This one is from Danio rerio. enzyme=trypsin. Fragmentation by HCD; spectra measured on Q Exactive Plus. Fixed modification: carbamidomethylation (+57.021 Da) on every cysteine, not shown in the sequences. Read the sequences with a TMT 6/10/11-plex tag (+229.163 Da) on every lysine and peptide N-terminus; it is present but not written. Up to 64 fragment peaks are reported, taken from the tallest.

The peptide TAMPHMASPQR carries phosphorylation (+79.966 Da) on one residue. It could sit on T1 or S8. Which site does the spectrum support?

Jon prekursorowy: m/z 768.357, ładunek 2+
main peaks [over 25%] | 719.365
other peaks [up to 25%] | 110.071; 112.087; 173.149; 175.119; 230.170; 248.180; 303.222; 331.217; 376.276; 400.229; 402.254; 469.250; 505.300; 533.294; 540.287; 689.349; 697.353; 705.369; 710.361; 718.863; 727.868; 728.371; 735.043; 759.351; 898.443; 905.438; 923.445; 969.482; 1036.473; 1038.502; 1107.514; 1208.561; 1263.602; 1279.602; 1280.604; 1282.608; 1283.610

TAMPHMAS(+79.97)PQR, modified at S8. For b1 at 331.217, b2 at 402.254 and b3 at 533.294, S8 gives a match and placement on T1 gives none.

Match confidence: 99%
Annotation: immonium H at 110.071 | immonium R-NH3 at 112.087 | y1 at 175.119 | whole tag at 230.170 | a1 at 303.222 | b1 at 331.217 | y3 at 400.229 | b2 at 402.254 | y4-H3PO4 at 469.250 | a3 at 505.300 | b3 at 533.294 | y5-H3PO4 at 540.287 | parent-H3PO4++ at 719.365 | parent-H2O++ at 759.351 | b6 at 898.443 | y8-H3PO4 at 905.438 | b7 at 969.482 | y9-H3PO4 at 1036.473 | b8-H3PO4 at 1038.502 | y10-H3PO4 at 1107.514 | b10-H3PO4 at 1263.602